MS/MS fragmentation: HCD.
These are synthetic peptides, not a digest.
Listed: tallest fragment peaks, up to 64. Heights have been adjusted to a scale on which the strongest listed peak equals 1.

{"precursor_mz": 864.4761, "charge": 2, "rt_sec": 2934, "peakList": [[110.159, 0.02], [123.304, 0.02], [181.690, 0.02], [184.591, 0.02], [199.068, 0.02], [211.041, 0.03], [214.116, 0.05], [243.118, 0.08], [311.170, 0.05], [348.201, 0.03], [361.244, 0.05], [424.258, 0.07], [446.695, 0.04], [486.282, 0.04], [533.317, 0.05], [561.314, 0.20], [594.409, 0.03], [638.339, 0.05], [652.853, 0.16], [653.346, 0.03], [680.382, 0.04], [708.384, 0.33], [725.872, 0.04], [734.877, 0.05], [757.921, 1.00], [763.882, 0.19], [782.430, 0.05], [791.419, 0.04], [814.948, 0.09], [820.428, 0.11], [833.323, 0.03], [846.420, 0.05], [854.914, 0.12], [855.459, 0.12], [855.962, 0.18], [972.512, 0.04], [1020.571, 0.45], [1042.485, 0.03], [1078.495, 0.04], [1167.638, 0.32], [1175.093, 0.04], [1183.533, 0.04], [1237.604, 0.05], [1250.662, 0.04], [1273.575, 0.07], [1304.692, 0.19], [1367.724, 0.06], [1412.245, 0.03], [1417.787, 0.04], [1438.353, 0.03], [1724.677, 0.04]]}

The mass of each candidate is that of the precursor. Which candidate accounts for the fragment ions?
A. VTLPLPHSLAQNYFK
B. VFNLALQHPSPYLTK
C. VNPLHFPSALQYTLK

Choose C, VNPLHFPSALQYTLK.

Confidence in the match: 99%
Fragment annotation: 214.12 [b2+] | 311.17 [b3+] | 348.20 [int PLH] | 361.24 [y3+] | 424.26 [b4+] | 533.32 [a5+] | 561.31 [b5+] | 652.85 [y11++] | 680.38 [a6+] | 708.38 [b6+] | 725.87 [b13-H2O++] | 734.88 [b13++] | 757.92 [y13++] | 782.43 [b14-H2O++] | 791.42 [b14++] | 814.95 [y14++] | 855.46 [parent-H2O++] | 855.96 [parent-NH3++] | 1020.57 [y9+] | 1167.64 [y10+] | 1304.69 [y11+] | 1367.72 [b12+] | 1417.79 [y12+]